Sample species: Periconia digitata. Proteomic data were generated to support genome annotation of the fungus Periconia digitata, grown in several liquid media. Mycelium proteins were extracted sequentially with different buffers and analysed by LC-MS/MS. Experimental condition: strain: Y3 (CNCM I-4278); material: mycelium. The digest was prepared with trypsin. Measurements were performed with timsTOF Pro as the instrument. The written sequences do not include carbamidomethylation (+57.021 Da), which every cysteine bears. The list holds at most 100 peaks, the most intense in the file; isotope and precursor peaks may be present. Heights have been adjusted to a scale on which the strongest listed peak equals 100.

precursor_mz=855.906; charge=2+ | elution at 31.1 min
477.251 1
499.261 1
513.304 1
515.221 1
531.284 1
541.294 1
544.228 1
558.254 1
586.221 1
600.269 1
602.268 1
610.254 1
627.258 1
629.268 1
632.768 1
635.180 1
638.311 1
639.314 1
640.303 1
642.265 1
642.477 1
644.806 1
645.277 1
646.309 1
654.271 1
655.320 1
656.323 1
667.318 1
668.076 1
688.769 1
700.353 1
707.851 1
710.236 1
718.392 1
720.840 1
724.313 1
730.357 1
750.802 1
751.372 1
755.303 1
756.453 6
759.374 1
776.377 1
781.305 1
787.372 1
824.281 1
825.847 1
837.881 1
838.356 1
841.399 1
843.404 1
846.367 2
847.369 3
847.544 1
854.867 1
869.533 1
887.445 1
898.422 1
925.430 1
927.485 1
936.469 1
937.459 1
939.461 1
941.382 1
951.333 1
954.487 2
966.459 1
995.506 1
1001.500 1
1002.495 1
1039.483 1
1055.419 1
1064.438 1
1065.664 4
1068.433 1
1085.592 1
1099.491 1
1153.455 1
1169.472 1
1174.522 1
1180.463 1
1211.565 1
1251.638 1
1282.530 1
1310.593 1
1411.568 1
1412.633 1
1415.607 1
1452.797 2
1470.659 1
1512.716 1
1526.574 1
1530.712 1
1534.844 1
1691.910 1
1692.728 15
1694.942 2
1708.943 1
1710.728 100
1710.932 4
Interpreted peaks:
y6: 638.31
b6-NH3: 655.32
b6-NH3 13C: 656.32
b13-H2O++: 720.84
y9: 1039.48
y12: 1412.63
b14-NH3: 1512.72
Assignment: QIGPFEYTHQGSLAY (doubtful)